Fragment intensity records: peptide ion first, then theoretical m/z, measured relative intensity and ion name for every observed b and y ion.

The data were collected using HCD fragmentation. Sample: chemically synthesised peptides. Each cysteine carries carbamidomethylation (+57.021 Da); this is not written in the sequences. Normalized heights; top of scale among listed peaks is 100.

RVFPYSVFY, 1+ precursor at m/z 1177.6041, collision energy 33
256.177,29 b2
329.150,23 y2
403.245,79 b3
663.361,34 b5
750.393,43 b6
775.366,79 y6
849.462,37 b7
922.435,43 y7
996.530,100 b8

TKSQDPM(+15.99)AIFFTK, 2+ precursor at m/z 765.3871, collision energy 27
147.113,11 y1
230.150,70 b2
248.160,21 y2
317.182,12 b3
395.229,21 y3
445.241,7 b4
485.757,3 y8²⁺
494.742,3 b9²⁺
542.297,34 y4
560.267,78 b5
568.276,4 b10²⁺
641.810,3 b11²⁺
650.816,4 y11²⁺
655.381,7 y5
692.334,6 b12²⁺
714.863,16 y12²⁺
726.419,6 y6
804.356,1 b7
873.454,2 y7
875.393,6 b8
970.507,100 y8
988.477,15 b9
1085.534,22 y9
1135.545,11 b10
1213.592,13 y10
1282.614,17 b11
1300.624,82 y11
1383.661,6 b12

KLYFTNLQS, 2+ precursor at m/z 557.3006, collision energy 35
106.050,26 y1
234.108,24 y2
242.186,12 b2
327.186,2 b5²⁺
347.193,3 y3
384.208,2 b6²⁺
405.250,29 b3
440.750,4 b7²⁺
552.318,33 b4
653.366,19 b5
767.409,100 b6
880.493,39 b7
1008.551,3 b8

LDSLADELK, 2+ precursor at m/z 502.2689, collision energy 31
147.113,9 y1
229.118,51 b2
260.197,20 y2
316.150,17 b3
389.239,11 y3
445.727,3 y8²⁺
504.266,18 y4
575.304,67 y5
688.388,20 y6
744.341,1 b7
775.420,100 y7
890.447,67 y8

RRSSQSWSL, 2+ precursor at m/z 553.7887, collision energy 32
132.102,33 y1
219.134,96 y2
308.170,20 b5²⁺
313.210,11 b2
351.686,60 b6²⁺
405.213,11 y3
444.725,67 b7²⁺
487.274,6 b4
488.241,100 b8²⁺
615.332,10 b5
702.364,9 b6
888.443,9 b7
950.469,6 y8

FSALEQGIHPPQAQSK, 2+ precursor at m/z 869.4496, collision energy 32
147.113,5 y1
234.145,15 y2
235.108,5 b2
306.145,12 b3
362.203,4 y3
419.229,5 b4
433.241,7 y4
548.271,5 b5
561.299,2 y5
595.817,2 y11²⁺
658.352,12 y6
660.339,4 y12²⁺
676.330,2 b6
716.881,4 y13²⁺
733.352,6 b7
752.399,5 y14²⁺
755.405,100 y7
795.915,4 y15²⁺
846.436,5 b8
892.464,16 y8
983.495,15 b9
1005.548,2 y9
1062.569,12 y10
1190.628,3 y11
1305.659,2 b12
1319.670,6 y12
1376.696,2 b13
1432.754,2 y13
1504.754,3 b14

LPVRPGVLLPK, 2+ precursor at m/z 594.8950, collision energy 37
147.113,22 y1
211.144,3 b2
244.166,100 y2
357.250,5 y3
360.232,9 b7²⁺
416.774,6 b8²⁺
466.314,10 b4
538.353,4 y10²⁺
620.388,2 b6
719.456,27 b7
723.476,1 y7
832.540,53 b8
945.624,49 b9
978.646,2 y9
1075.699,3 y10

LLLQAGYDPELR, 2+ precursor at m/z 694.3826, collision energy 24
175.119,6 y1
227.175,53 b2
288.203,4 y2
340.259,18 b3
468.318,18 b4
514.298,43 y4
524.757,17 y9²⁺
539.355,18 b5
581.299,46 y10²⁺
596.377,3 b6
629.325,22 y5
792.389,15 y6
849.410,95 y7
874.467,8 b8
920.447,100 y8
1048.506,41 y9
1161.590,23 y10

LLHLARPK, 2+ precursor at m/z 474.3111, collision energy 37
147.113,3 y1
227.175,2 b2
244.166,9 y2
361.227,84 y6²⁺
364.234,26 b3
400.267,5 y3
417.769,8 y7²⁺
471.304,56 y4
584.388,100 y5
721.447,44 y6
834.531,3 y7

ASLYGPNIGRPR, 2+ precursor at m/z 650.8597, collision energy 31
175.119,100 y1
272.172,80 y2
405.241,40 y7²⁺
433.751,80 y8²⁺
485.294,20 y4
515.277,100 b10²⁺
571.825,60 y10²⁺
615.341,40 y11²⁺
809.474,40 y7
866.495,80 y8
1029.548,60 b10

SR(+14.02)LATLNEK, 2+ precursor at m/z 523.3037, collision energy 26
147.113,53 y1
276.155,28 y2
371.240,4 b3
390.198,23 y3
442.277,13 b4
450.251,10 b8²⁺
503.282,3 y4
543.325,21 b5
604.330,5 y5
656.409,58 b6
675.367,5 y6
770.452,79 b7
788.451,11 y7
899.495,100 b8

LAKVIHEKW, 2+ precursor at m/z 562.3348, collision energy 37
185.128,37 b2
205.097,59 y1
313.223,17 b3
333.192,100 y2
412.292,91 b4
462.235,34 y3
470.274,31 y7²⁺
505.793,23 y8²⁺
525.376,13 b5
599.294,97 y4
662.435,21 b6
712.378,74 y5
791.477,20 b7
811.446,69 y6
939.541,46 y7
1010.578,25 y8

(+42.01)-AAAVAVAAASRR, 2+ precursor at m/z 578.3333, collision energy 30
175.119,35 y1
185.092,32 b2
256.129,100 b3
316.185,5 y6²⁺
331.220,2 y2
355.198,68 b4
365.720,8 y7²⁺
401.238,13 y8²⁺
418.252,3 y3
426.235,57 b5
450.772,15 y9²⁺
486.291,13 y10²⁺
489.289,7 y4
521.809,12 y11²⁺
525.303,19 b6
560.326,17 y5
596.340,11 b7
631.363,27 y6
667.377,3 b8
730.432,19 y7
801.469,32 y8
900.537,8 y9
971.574,1 y10
981.548,20 b11